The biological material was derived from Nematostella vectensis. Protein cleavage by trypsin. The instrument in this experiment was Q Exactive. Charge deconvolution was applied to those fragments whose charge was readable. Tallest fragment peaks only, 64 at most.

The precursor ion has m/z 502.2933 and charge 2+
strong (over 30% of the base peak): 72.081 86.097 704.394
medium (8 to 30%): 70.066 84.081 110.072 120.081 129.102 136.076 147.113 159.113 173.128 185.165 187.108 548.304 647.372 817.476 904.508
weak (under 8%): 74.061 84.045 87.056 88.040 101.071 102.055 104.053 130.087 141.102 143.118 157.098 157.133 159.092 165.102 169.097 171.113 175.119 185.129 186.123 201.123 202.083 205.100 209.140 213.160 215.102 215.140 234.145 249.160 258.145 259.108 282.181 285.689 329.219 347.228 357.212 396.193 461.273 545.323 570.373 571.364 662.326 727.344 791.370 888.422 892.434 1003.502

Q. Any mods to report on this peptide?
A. No, nothing to report.

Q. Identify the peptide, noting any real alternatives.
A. VSLGVSNLSK
Confidence in the match: 99%
Not ruled out: none

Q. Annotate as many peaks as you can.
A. 147.113 is y1, 234.145 is y2, 347.228 is y3, 461.273 is y4, 548.304 is y5, 647.372 is y6, 704.394 is y7, 817.476 is y8, 904.508 is y9, 187.108 is b2, 357.212 is b4, 129.102 is y1-H2O, 130.087 is y1-NH3, 329.219 is y3-H2O, 169.097 is b2-H2O, 282.181 is b3-H2O, 159.113 is a2, 143.118 is internal LG-CO, 157.098 is internal GV, 171.113 is internal LG, 173.128 is internal SL-CO, 201.123 is internal SL, 202.083 is internal SN, 258.145 is internal SLG, 72.081 is immonium V, 84.081 is immonium K-NH3, 86.097 is immonium L/I, 87.056 is immonium N

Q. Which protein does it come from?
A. VOC domain-containing protein (NEMVEDRAFT_v1g179620, A7RM33), residues 140 to 149.

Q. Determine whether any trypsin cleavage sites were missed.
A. Zero.